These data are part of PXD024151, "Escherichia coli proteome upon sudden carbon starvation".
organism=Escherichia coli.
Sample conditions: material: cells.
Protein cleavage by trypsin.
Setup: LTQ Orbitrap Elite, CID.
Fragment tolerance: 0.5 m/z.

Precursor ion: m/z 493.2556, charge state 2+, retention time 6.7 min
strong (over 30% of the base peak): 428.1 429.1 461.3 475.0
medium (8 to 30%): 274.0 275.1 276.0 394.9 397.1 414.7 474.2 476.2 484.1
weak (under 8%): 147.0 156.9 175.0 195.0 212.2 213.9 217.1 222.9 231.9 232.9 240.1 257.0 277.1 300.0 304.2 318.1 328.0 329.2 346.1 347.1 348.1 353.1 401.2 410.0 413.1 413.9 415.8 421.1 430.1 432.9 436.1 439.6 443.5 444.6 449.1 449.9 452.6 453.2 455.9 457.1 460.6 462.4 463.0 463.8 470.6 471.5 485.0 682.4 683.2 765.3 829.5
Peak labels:
276.0	a2
304.2	b2
401.2	b3
484.1	precursor-18^2+
682.4	y6
829.5	y7
Best hit: RM(+15.99)PPANQR (confidence 90%)
Modified residues: oxidation on M2
Calculated monoisotopic mass: 984.4923 Da
Mass error: +4.4 ppm
Explained intensity: 8%
Cleavages seen: 3 of 7
Protein match: ATP-dependent RNA helicase RhlB (rhlB, Q8XAT4)
Residues: 185-192